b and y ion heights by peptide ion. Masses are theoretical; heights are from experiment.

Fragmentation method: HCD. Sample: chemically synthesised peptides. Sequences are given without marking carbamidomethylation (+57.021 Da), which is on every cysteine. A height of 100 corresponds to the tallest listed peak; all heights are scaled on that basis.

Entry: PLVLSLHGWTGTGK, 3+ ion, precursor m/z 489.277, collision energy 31
147.113 27 y1+
204.134 23 y2+
211.144 81 b2+
305.182 11 y3+
310.213 18 b3+
362.203 15 y4+
380.739 7 b7++
409.250 5 b8++
422.209 61 y8++
423.297 7 b4+
463.251 22 y5+
478.751 15 y9++
510.329 8 b5+
522.267 49 y10++
578.809 65 y11++
628.343 100 y12++
649.330 19 y6+
684.885 46 y13++
706.352 92 y7+
843.411 55 y8+
956.495 10 y9+
1043.527 33 y10+
1156.611 12 y11+

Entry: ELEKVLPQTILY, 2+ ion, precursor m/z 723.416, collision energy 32
182.081 24 y1+
243.134 15 b2+
295.165 78 y2+
372.177 8 b3+
405.242 2 b7++
408.249 1 y3+
469.271 14 b8++
500.271 14 b4+
509.297 3 y4+
519.795 35 b9++
576.337 2 b10++
599.340 37 b5+
712.424 100 b6+
734.408 24 y6+
809.477 7 b7+
847.492 2 y7+
937.535 25 b8+
1038.583 65 b9+
1151.667 28 b10+
1203.698 2 y10+
1264.751 2 b11+

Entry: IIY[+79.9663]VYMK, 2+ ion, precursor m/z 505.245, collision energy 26
147.113 6 y1+
227.175 14 b2+
278.153 5 y2+
441.217 6 y3+
448.703 12 y6++
470.205 5 b3+
540.285 6 y4+
569.273 4 b4+
732.337 3 b5+
783.315 100 y5+
896.399 44 y6+

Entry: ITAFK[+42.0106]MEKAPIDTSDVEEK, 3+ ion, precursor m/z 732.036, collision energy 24
147.113 4 y1+
215.139 18 b2+
276.155 7 y2+
286.176 3 b3+
405.198 2 y3+
433.245 3 b4+
496.268 5 b8++
504.266 6 y4+
531.786 11 b9++
566.772 69 y10++
580.313 10 b10++
602.291 10 y11++
603.350 7 b5+
619.293 4 y5+
636.855 3 b11++
666.338 10 y12++
706.325 10 y6+
730.859 9 y13++
734.391 3 b6+
796.380 32 y14++
807.373 16 y7+
845.921 2 b15++
863.433 7 b7+
881.432 44 y15++
922.400 40 y8+
954.967 37 y16++
990.485 100 y17++
1035.484 11 y9+
1041.009 54 y18++
1062.565 33 b9+
1132.537 35 y10+
1203.574 9 y11+
1272.702 1 b11+
1331.669 3 y12+